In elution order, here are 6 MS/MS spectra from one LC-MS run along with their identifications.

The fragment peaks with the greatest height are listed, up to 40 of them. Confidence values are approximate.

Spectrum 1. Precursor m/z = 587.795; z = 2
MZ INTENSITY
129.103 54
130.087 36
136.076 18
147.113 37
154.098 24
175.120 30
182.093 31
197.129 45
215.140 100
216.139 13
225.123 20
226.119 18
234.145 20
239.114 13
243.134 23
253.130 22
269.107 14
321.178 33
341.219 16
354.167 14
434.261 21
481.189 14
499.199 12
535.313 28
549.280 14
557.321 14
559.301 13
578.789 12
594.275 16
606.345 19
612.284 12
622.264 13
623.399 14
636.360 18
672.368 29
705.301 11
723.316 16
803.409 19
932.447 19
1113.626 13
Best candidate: ELEMHTISSK (99%)
Mods: none
Share of listed intensity explained: 59%
Measured neutral mass: 1173.575 Da
Labelled peaks: 147.113 = y1 | 234.145 = y2 | 321.178 = y3 | 434.261 = y4 | 535.313 = y5 | 672.368 = y6 | 803.409 = y7 | 932.447 = y8 | 243.134 = b2 | 129.103 = y1-H2O | 130.087 = y1-NH3 | 225.123 = b2-H2O | 354.167 = b3-H2O | 622.264 = b5-H2O | 723.316 = b6-H2O | 215.140 = a2 | 578.789 = p-H2O++ | 239.114 = internal HT | 269.107 = internal MH | 499.199 = internal EMHT

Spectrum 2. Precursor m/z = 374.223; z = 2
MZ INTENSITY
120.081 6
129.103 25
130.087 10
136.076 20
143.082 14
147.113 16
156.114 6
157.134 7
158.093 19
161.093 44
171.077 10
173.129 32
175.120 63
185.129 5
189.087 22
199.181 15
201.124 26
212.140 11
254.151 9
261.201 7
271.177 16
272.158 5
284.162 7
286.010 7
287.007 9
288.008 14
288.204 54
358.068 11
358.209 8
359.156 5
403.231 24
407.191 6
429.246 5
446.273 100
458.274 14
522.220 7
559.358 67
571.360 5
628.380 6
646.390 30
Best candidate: TSLASLR (95%)
Mods: none
Share of listed intensity explained: 68%
Measured neutral mass: 746.431 Da
Labelled peaks: 175.120 = y1 | 288.204 = y2 | 446.273 = y4 | 559.358 = y5 | 646.390 = y6 | 189.087 = b2 | 158.093 = y1-NH3 | 271.177 = y2-NH3 | 358.209 = y3-NH3 | 429.246 = y4-NH3 | 628.380 = y6-H2O | 171.077 = b2-H2O | 284.162 = b3-H2O | 161.093 = a2 | 157.134 = internal LA-CO | 173.129 = internal SL-CO | 185.129 = internal LA | 201.124 = internal SL

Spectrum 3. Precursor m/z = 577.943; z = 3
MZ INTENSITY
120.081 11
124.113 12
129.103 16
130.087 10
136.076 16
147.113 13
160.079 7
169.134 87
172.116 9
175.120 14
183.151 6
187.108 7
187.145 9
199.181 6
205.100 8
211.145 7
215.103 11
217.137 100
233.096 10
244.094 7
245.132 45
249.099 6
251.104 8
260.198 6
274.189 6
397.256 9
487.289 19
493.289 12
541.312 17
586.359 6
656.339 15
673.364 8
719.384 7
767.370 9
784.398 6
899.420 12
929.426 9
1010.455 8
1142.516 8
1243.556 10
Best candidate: IMIMTDQDQDGSHIK (99%)
Mods: none
Share of listed intensity explained: 52%
Measured neutral mass: 1730.807 Da
Labelled peaks: 147.113 = y1 | 260.198 = y2 | 397.256 = y3 | 541.312 = y5 | 656.339 = y6 | 784.398 = y7 | 899.420 = y8 | 1142.516 = y10 | 1243.556 = y11 | 245.132 = b2 | 129.103 = y1-H2O | 130.087 = y1-NH3 | 767.370 = y7-NH3 | 1010.455 = y9-NH3 | 217.137 = a2 | 205.100 = internal MT-CO | 233.096 = internal MT | 244.094 = internal DQ

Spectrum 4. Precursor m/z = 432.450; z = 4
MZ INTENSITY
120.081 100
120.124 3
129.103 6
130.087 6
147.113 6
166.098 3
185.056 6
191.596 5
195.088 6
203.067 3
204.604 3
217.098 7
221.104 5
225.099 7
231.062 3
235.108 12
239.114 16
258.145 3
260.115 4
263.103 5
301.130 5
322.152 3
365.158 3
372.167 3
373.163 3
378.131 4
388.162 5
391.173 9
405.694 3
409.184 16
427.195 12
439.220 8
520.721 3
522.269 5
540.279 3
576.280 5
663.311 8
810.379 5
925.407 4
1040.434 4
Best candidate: HTTSIFDDFSHYEK (99%)
Mods: none
Share of listed intensity explained: 86%
Measured neutral mass: 1725.771 Da
Labelled peaks: 147.113 = y1 | 439.220 = y3 | 576.280 = y4 | 663.311 = y5 | 810.379 = y6 | 405.694 = y6++ | 925.407 = y7 | 1040.434 = y8 | 520.721 = y8++ | 239.114 = b2 | 427.195 = b4 | 540.279 = b5 | 129.103 = y1-H2O | 130.087 = y1-NH3 | 258.145 = y2-H2O | 221.104 = b2-H2O | 322.152 = b3-H2O | 409.184 = b4-H2O | 522.269 = b5-H2O | 203.067 = internal DD-CO | 217.098 = internal FS-H2O | 225.099 = internal SH | 231.062 = internal DD | 235.108 = internal FS | 263.103 = internal FD | 301.130 = internal HY | 372.167 = internal FSH | 378.131 = internal FDD | 388.162 = internal SHY | 120.081 = imm(F)

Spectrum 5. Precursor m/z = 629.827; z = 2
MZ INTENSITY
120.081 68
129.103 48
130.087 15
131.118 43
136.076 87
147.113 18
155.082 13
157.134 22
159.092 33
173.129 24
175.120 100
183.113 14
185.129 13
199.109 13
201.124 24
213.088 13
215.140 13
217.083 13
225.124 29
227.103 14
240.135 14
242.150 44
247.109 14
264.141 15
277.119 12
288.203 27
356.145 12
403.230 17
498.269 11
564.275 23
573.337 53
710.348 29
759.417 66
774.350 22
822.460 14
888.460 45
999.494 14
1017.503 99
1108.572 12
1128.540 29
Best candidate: IQEEWGLLDR (99%)
Mods: none
Share of listed intensity explained: 47%
Measured neutral mass: 1257.639 Da
Labelled peaks: 175.120 = y1 | 403.230 = y3 | 573.337 = y5 | 759.417 = y6 | 888.460 = y7 | 1017.503 = y8 | 242.150 = b2 | 999.494 = y8-H2O | 1128.540 = y9-NH3 | 564.275 = y9-H2O++ | 225.124 = b2-NH3 | 159.092 = imm(W)

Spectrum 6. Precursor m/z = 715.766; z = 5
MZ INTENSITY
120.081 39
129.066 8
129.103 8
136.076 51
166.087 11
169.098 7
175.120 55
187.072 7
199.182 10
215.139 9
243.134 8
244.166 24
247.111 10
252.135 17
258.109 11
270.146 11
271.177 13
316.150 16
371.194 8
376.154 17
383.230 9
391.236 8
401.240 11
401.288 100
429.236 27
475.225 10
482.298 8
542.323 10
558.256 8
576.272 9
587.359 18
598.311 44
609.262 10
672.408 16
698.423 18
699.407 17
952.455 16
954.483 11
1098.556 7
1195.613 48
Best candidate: VM(ox)EVTFQGEYPATLVSQGAEIIPSGTEHPVFPK (90%)
Mods: oxidation on M2
Share of listed intensity explained: 52%
Measured neutral mass: 3573.794 Da
Labelled peaks: 244.166 = y2 | 391.236 = y3 | 587.359 = y5 | 1098.556 = y10 | 1195.613 = y11 | 598.311 = y11++ | 247.111 = b2 | 376.154 = b3 | 475.225 = b4 | 576.272 = b5 | 129.103 = y1-H2O | 558.256 = b5-H2O | 252.135 = internal PAT-H2O | 258.109 = internal GAE | 270.146 = internal PAT | 371.194 = internal GAEI | 383.230 = internal PATL | 401.240 = internal TLVS | 482.298 = internal PATLV | 609.262 = internal PSGTEH | 120.081 = imm(F) | 136.076 = imm(Y)

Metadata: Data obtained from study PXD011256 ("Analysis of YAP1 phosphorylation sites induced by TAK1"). Species of origin: Homo sapiens. Sample details: strain: HEK293T; material: cells; genotype: Flag-YAP with HA-TAK1 overexpression; extract: anti-Flag immunoprecipitate (YAP). Digestion protease: trypsin. Instrument = LTQ Orbitrap Elite; fragmentation = HCD.